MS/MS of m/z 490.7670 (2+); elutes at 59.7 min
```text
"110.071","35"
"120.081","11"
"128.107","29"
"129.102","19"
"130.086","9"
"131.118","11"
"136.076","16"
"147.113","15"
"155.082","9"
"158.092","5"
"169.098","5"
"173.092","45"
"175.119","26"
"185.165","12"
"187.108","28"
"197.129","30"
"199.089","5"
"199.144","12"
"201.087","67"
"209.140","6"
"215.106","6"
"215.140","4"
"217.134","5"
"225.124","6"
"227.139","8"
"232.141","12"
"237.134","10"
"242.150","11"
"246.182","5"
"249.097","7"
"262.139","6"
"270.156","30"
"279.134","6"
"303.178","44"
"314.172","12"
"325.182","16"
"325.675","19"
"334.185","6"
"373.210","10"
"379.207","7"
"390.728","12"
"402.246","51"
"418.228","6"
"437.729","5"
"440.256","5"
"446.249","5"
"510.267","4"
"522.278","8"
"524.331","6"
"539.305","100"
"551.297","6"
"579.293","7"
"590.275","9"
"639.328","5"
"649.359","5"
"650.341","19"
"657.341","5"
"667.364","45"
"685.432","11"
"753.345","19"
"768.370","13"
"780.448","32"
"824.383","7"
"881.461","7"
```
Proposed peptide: AELQHVAGR (prob. 0.99)
Modified residues: none | Formula: C41H69N15O13 | Monoisotopic mass: 979.5199 Da | Precursor error: -0.5 ppm | Share of listed intensity explained: 61% | Bonds covered: 7 of 8 | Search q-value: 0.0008 | Termini: one end was not made by the enzyme
Peak annotations:
110.071  imm(H)
158.092  y1-NH3
173.092  a2
175.119  y1
201.087  b2
209.140  int HV-CO
232.141  y2
237.134  int HV
242.150  int LQ
270.156  y5++
303.178  y3
314.172  b3
325.675  y6-NH3++
334.185  y6++
379.207  int LQH
390.728  y7++
402.246  y4
522.278  y5-NH3
539.305  y5
551.297  a5
579.293  b5
650.341  y6-NH3
667.364  y6
780.448  y7

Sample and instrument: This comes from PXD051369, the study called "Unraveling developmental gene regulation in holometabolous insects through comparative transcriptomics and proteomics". Biological source: Bombyx mori. Experimental condition: material: whole animal; time: egg, freshly laid (white); stage: egg. enzyme=trypsin. Recorded with HCD fragmentation (instrument: Orbitrap Exploris 480).